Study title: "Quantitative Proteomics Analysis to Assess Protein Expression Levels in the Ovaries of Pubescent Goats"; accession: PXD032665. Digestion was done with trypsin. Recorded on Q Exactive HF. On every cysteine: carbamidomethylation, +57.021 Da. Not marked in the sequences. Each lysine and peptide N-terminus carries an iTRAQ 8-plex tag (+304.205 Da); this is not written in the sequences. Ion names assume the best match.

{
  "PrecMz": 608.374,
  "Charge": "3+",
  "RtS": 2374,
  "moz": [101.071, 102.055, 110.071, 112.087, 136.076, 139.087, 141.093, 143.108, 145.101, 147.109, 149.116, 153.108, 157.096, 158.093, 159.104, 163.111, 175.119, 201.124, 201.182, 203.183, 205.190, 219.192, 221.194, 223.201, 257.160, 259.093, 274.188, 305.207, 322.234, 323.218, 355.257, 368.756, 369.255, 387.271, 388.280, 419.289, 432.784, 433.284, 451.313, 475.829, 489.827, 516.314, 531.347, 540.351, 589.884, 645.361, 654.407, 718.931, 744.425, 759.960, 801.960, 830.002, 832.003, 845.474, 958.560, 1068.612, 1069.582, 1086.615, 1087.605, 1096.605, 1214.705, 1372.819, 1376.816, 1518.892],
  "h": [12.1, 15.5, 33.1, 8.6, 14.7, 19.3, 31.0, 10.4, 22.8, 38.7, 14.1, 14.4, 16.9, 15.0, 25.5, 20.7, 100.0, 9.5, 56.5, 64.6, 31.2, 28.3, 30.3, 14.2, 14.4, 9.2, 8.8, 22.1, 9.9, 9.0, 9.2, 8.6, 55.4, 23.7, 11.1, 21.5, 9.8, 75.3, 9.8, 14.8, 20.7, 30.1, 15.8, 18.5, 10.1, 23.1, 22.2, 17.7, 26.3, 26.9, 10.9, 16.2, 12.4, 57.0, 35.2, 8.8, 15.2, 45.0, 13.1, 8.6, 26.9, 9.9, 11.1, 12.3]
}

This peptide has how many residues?
It has 10 residues.

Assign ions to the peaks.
{"Q immonium": 101.071, "E immonium": 102.055, "R-17 immonium": 112.087, "y1-17": 158.093, "y1": 175.119, "internal TV": 201.124, "y2-17": 257.160, "internal EE": 259.093, "y2": 274.188, "b1^2": 369.255, "y3": 387.271, "b2^2": 433.284, "b3^2": 489.827, "y4": 516.314, "b4-18^2": 531.347, "b4^2": 540.351, "b5^2": 589.884, "y5": 645.361, "b6^2": 654.407, "b7^2": 718.931, "y6": 744.425, "y7": 845.474, "y8": 958.560, "y9-18": 1068.612, "y9-17": 1069.582, "y9": 1086.615}

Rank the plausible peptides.
KQITVEELVR, 99%

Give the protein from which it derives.
Plectin (PLEC, A0A452FMX3), residues 3493 to 3502 (shared; other genes: 10).

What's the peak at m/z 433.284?
That peak, m/z 433.284, is b2^2: the first 2 residues (KQ), charge 2+.

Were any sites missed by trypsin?
Yes: after K1 (1 in all).